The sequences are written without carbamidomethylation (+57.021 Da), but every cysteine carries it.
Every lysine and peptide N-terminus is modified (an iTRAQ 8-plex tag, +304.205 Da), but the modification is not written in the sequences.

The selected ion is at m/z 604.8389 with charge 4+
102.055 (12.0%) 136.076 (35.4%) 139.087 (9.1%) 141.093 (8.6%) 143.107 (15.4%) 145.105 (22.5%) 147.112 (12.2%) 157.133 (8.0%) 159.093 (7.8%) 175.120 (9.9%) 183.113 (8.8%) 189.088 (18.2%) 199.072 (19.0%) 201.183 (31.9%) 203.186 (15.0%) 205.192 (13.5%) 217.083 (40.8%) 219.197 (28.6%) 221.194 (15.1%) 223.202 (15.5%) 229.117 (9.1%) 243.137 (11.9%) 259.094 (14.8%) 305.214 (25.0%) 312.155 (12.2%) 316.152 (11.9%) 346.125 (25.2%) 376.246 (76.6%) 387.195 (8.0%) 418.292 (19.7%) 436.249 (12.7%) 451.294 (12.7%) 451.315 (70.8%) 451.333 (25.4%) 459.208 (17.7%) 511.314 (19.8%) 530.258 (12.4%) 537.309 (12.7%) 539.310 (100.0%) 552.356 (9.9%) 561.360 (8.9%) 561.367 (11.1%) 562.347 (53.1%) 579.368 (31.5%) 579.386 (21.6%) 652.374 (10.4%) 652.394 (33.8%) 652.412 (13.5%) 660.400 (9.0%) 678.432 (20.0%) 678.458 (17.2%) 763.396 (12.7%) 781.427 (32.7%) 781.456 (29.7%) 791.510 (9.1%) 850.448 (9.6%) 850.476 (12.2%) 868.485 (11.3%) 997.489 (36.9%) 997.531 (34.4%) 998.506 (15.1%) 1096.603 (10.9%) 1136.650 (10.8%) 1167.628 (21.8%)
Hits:
#1 AYLESEVAISEELVQK [almost certain, 99%]
Mods: only the fixed ones
Monoisotopic mass: 2415.3358 Da
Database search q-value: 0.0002
Taxon: Felis catus
Precursor neutral mass: 2415.326 Da
Order taken from the database: S10-L13
Fragment ions: 451.315 (y1 +K), 579.368 (y2 +Q), 678.458 (y3 +V), 1136.650 (y7), 376.246 (b1 +A), 539.310 (b2 +Y), 652.394 (b3 +L), 781.427 (b4 +E), 868.485 (b5 +S), 997.531 (b6 +E), 1096.603 (b7 +V), 1167.628 (b8 +A), 561.367 (y2-H2O), 562.347 (y2-NH3), 652.374 (y9-NH3++), 850.448 (b5-H2O), 511.314 (a2), 189.088 (int(ES-CO)), 199.072 (int(ES-H2O)), 217.083 (int(ES)), 229.117 (int(EV)), 259.094 (int(EE)), 316.152 (int(SEV)), 346.125 (int(ESE)), 459.208 (int(LESE)), 102.055 (Imm-E), 136.076 (Imm-Y), 305.214 (intact tag)

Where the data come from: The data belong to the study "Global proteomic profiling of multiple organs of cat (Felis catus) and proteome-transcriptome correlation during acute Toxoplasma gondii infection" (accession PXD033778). Taxon: Felis catus. Cats were orally infected with Toxoplasma gondii PRU cysts or given PBS, and six organs were harvested on day 7 post-infection. iTRAQ 8-plex proteomics compared infected and control cats in each organ. Sample details: time: 7 days post-infection. The proteins were cleaved with trypsin. Data acquired on TripleTOF 5600.